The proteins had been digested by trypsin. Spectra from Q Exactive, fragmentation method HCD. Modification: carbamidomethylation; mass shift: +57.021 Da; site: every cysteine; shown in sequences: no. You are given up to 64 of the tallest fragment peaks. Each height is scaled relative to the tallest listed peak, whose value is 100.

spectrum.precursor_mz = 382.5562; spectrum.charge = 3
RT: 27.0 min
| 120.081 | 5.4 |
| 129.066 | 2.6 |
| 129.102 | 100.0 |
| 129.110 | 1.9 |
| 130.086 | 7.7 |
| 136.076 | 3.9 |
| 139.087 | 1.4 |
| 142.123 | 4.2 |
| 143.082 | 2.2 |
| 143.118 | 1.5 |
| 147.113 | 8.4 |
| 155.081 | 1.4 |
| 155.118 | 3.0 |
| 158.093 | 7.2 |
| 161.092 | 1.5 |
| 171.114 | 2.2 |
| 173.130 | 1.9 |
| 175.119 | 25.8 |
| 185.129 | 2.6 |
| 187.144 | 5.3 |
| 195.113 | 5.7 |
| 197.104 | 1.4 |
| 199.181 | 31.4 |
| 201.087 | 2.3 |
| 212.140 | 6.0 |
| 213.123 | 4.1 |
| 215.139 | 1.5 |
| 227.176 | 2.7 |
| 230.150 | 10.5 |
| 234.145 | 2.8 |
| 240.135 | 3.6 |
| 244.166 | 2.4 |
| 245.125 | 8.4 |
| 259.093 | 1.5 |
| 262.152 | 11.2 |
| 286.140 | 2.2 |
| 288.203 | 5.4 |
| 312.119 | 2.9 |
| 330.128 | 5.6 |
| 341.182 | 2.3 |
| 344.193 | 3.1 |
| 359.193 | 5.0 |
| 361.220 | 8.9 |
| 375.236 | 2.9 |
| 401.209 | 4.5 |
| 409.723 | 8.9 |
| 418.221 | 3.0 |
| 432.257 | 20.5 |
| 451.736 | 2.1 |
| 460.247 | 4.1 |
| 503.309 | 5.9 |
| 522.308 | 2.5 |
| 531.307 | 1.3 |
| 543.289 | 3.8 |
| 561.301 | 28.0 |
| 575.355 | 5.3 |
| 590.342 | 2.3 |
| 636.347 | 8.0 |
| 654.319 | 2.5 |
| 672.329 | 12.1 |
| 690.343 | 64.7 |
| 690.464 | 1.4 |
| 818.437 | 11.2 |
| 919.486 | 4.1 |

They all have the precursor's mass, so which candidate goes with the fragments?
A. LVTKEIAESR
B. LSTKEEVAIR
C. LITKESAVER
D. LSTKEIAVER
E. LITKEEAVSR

Answer: E

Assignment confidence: 0.99
Matched peaks: 690.343 [y6], 199.181 [a2], 561.301 [y5], 175.119 [y1], 432.257 [y4], 672.329 [y6-H2O], 818.437 [y7], 262.152 [y2], 230.150 [internal TK], 361.220 [y3], 409.723 [y7(2+)], 245.125 [y2-NH3], 158.093 [y1-NH3], 212.140 [internal TK-H2O], 330.128 [internal EEA], 187.144 [internal IT-CO], 359.193 [internal TKE], 401.209 [y7-NH3(2+)], 919.486 [y8], 460.247 [y8(2+)], 543.289 [y5-H2O], 344.193 [y3-NH3], 312.119 [internal EEA-H2O], 227.176 [b2], 341.182 [internal TKE-H2O], 201.087 [internal EA], 171.114 [internal AV], 451.736 [y8-NH3(2+)], 143.118 [internal AV-CO], 259.093 [internal EE], 215.139 [internal IT]